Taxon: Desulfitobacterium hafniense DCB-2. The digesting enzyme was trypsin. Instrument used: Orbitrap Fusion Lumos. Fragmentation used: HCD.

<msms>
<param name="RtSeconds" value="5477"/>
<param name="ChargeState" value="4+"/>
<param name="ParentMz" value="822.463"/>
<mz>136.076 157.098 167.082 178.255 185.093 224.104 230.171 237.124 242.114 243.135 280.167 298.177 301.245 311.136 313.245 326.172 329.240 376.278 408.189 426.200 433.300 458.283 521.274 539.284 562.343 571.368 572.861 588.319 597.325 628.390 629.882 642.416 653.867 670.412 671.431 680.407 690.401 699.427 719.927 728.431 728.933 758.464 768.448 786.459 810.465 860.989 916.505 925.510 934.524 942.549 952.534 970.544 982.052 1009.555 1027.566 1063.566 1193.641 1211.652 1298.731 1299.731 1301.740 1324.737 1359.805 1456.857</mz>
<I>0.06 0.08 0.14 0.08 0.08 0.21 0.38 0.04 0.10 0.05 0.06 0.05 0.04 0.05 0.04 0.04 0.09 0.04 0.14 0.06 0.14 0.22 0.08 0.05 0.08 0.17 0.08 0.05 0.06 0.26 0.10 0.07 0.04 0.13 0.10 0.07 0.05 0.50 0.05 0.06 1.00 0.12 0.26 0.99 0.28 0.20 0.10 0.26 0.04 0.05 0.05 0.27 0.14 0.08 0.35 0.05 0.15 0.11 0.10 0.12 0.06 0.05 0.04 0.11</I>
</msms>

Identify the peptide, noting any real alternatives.
[+229.1629]-VEIGASPSGPSLIETYPTNK[+229.1629]PQEGK[+229.1629]
How sure: high

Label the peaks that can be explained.
| m/z | ion |
|---|---|
| 376.28 | y1 +K[+229.1629] |
| 433.30 | y2 +G |
| 562.34 | y3 +E |
| 690.40 | y4 +Q |
| 572.86 | y6²⁺ +K[+229.1629]P |
| 629.88 | y7²⁺ +N |
| 1359.81 | y8 +T |
| 680.41 | y8²⁺ |
| 1456.86 | y9 +P |
| 728.93 | y9²⁺ |
| 810.47 | y10²⁺ +Y |
| 860.99 | y11²⁺ +T |
| 925.51 | y12²⁺ +E |
| 982.05 | y13²⁺ +I |
| 329.24 | b1 +[+229.1629]-V |
| 458.28 | b2 +E |
| 571.37 | b3 +I |
| 628.39 | b4 +G |
| 699.43 | b5 +A |
| 786.46 | b6 +S |
| 970.54 | b8 +PS |
| 1027.57 | b9 +G |
| 1211.65 | b11 +PS |
| 1324.74 | b12 +L |
| 719.93 | y9-H2O²⁺ |
| 916.51 | y12-H2O²⁺ |
| 768.45 | b6-H2O |
| 952.53 | b8-H2O |
| 1009.56 | b9-H2O |
| 1193.64 | b11-H2O |
| 301.25 | a1 |
| 671.43 | a5 |
| 758.46 | a6 |
| 942.55 | a8 |
| 157.10 | internal SP-CO |
| 167.08 | internal SP-H2O |
| 185.09 | internal SP |
| 224.10 | internal PSG-H2O |
| 242.11 | internal PSG |
| 243.14 | internal EI |
| 280.17 | internal PSL-H2O |
| 298.18 | internal PSL |
| 426.20 | internal PSGPS |
| 539.28 | internal PSGPSL |
| 670.41 | internal PTNK[+229.1629] |
| 136.08 | imm Y |
| 230.17 | cleaved tag |

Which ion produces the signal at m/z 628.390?
It is b4 at m/z 628.390: the first 4 residues (VEIG), charge 1+.